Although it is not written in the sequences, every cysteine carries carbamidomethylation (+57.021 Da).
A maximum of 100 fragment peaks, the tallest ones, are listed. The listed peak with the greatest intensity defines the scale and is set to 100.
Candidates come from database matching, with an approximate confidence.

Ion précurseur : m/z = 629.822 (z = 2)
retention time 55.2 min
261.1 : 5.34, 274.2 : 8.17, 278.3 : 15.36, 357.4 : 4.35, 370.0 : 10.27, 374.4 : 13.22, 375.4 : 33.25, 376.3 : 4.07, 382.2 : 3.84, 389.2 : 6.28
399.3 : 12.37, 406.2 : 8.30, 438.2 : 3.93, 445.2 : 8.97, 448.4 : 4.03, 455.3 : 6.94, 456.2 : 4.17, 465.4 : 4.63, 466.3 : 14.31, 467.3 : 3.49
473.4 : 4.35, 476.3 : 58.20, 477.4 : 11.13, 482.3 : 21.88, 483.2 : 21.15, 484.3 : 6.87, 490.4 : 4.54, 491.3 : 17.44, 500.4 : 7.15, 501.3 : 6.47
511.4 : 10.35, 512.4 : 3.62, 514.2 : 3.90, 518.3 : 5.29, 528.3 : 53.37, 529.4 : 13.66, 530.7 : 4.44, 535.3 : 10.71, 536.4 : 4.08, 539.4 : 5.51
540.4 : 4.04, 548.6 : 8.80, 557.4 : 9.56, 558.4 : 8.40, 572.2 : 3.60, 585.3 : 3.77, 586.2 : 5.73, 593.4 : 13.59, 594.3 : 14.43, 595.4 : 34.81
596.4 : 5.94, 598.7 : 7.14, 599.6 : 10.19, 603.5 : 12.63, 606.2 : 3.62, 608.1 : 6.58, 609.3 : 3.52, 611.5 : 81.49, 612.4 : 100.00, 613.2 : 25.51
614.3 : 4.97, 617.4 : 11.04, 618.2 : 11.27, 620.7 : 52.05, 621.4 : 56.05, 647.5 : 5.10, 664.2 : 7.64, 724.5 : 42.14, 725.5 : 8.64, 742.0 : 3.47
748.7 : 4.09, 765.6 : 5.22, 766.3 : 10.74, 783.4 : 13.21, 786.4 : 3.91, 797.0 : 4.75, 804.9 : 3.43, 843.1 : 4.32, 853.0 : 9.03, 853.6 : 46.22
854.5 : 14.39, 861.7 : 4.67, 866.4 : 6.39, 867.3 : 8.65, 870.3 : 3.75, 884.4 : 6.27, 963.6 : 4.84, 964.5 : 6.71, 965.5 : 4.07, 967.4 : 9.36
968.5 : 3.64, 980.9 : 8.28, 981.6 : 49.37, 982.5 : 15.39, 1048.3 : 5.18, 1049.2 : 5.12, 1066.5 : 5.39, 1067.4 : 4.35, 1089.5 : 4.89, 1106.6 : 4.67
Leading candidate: YNQEELTTVR[Label:13C(6)]
Posterior probability: 0.99
Mods: a heavy SILAC label on R10 | Elemental formula: C47[13C]6H85N15O20 | Protein match: Importin beta-like protein KAP122 (KAP122, P32767) | Residues whose order the peaks leave open: T7-R10
Explained peaks: 261.1 is b2-17 | 278.3 is b2 | 389.2 is b3-17 | 406.2 is b3 | 465.4 is y4-17 | 482.3 is y4 | 491.3 is y8(2+) | 518.3 is b4-17 | 535.3 is b4 | 536.4 is b4 13C | 548.6 is y9(2+) | 595.4 is y5 | 596.4 is y5 13C | 620.7 is precursor-18(2+) | 664.2 is b5 | 724.5 is y6 | 725.5 is y6 13C | 853.6 is y7 | 854.5 is y7 13C | 963.6 is y8-18 | 964.5 is y8-17 | 965.5 is y8-17 13C | 981.6 is y8 | 982.5 is y8 13C

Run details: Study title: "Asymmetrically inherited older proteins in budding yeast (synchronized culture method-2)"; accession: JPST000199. Source species: Saccharomyces cerevisiae. Experimental condition: run type: fraction series; material: daughter cells; time: one synchronized cell cycle from virgin G1 cells; fraction: 4. Digestion of the proteins employed trypsin. The spectra were recorded on LTQ Orbitrap. Fragment m/z values are accurate only to about 0.5.